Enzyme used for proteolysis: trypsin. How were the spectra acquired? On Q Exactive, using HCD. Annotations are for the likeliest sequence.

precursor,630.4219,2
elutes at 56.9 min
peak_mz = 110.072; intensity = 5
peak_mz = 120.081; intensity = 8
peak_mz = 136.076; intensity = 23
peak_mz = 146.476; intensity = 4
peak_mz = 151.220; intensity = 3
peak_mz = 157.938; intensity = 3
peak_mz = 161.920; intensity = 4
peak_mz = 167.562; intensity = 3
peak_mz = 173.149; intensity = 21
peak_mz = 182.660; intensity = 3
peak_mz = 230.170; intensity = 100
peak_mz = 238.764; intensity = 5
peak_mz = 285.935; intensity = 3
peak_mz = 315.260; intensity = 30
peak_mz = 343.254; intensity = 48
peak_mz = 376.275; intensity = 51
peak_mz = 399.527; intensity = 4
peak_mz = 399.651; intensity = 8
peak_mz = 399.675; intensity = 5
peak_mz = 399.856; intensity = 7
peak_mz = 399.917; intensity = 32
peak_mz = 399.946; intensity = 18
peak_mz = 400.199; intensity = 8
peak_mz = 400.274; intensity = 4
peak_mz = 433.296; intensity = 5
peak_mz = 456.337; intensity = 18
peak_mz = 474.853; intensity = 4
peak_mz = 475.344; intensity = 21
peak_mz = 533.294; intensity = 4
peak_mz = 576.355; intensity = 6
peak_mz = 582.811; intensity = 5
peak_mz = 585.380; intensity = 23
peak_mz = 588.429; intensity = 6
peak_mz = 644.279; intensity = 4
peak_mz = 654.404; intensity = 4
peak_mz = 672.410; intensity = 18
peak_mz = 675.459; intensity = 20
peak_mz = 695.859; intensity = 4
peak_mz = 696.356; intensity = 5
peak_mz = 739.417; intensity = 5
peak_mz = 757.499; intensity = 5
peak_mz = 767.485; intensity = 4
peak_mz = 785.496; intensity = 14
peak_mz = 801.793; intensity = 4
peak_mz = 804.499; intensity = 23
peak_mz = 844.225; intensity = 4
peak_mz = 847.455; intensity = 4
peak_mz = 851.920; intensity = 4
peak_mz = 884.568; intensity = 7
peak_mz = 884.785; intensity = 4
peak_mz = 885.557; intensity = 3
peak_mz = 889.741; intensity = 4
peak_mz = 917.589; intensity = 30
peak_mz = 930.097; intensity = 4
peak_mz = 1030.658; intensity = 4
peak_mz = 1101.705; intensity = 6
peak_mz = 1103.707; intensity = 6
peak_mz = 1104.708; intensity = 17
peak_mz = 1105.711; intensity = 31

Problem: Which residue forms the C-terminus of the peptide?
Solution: The residue is lysine (K).

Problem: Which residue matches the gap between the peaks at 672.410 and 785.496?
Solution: Observed 113.086, residue mass 113.084, matched to leucine or isoleucine (L/I).

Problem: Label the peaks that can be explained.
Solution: y1 +K[TMT6plex] = 376.28 | y2 +V = 475.34 | y3 +I = 588.43 | y4 +S = 675.46 | y5 +E = 804.50 | y6 +L = 917.59 | b1 +[TMT6plex]-I = 343.25 | b2 +L = 456.34 | b3 +E = 585.38 | b4 +S = 672.41 | b5 +I = 785.50 | b6 +V = 884.57 | b4-H2O = 654.40 | b5-H2O = 767.49 | a1 = 315.26 | a5 = 757.50 | cleaved tag = 230.17

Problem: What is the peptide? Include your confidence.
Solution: [TMT6plex]-ILESIVK[TMT6plex] (99%)

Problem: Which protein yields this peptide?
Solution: Similar to DC8/DC31 protein (Predicted), isoform CRA_b (Nsl1, A6JGY4), residues 133 to 139; number of other genes with the same peptide: 1.

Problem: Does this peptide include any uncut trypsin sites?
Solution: It has none.